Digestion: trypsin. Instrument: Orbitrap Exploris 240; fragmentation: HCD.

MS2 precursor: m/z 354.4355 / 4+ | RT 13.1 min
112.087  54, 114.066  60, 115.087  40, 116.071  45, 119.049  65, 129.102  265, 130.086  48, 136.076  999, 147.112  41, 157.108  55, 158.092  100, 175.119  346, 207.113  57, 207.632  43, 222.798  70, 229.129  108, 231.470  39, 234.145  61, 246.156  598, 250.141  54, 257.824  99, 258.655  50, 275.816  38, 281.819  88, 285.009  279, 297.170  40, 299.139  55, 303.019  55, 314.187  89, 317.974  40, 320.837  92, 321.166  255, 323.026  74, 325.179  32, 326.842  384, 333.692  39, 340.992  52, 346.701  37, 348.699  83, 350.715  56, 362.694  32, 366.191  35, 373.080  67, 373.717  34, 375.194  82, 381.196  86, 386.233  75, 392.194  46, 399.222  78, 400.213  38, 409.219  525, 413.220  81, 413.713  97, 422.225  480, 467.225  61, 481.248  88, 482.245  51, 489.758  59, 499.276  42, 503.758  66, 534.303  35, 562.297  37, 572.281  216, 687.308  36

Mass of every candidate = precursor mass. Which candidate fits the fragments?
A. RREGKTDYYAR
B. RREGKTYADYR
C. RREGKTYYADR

A, peptide RREGKTDYYAR. b and y ions matched: 12 for A, 6 for B and 6 for C.

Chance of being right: 0.99
Fragment matches:
ion	m/z
Imm-R-NH3	112.087
Imm-Y	136.076
b2^2	157.108
y1-NH3	158.092
y1	175.119
y2-NH3	229.129
y2	246.156
b4^2	250.141
b7^3	281.819
b5^2	314.187
y3-NH3	392.194
y3	409.219
b7-H2O^2	413.220
b7-NH3^2	413.713
b7^2	422.225
b4-NH3	482.245
b4	499.276
b8^2	503.758
y4	572.281
y5	687.308